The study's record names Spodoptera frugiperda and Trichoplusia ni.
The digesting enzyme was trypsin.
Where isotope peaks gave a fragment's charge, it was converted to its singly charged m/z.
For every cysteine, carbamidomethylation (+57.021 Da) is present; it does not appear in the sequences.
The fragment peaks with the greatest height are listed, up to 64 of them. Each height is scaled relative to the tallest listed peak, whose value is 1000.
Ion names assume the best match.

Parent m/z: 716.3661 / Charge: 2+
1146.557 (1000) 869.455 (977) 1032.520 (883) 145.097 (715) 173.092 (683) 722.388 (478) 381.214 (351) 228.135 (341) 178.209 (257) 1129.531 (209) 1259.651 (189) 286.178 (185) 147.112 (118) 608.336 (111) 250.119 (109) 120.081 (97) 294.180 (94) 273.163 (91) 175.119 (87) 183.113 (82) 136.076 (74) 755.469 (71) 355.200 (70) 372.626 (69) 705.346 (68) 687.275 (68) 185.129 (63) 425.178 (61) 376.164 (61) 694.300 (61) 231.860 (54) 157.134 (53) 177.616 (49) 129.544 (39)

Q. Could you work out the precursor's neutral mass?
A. 1430.718 Da, the result of (m/z minus 1.00728) times 2.

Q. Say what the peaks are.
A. 147.112 (y1); 294.180 (y2); 381.214 (y3); 608.336 (y5); 722.388 (y6); 869.455 (y7); 1032.520 (y8); 1146.557 (y9); 1259.651 (y10); 173.092 (b2); 286.178 (b3); 705.346 (y6-NH3); 1129.531 (y9-NH3); 145.097 (a2); 157.134 (internal AL-CO); 185.129 (internal AL); 228.135 (internal LN); 376.164 (internal FNN); 120.081 (imm. F); 136.076 (imm. Y)

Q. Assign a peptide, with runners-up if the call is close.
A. TALNYFNNLSFK
Assignment confidence: almost certain

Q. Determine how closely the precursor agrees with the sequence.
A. A theoretical m/z of 716.3670 puts the error at -1.2 ppm.

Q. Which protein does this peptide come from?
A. Uncharacterized protein LOC113496305 (LOC113496305, A0A7E5VSC8, Trichoplusia ni), residues 786 to 797.

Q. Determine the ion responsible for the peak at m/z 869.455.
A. m/z 869.455 represents y7, namely the last 7 residues (FNNLSFK), charge 1+.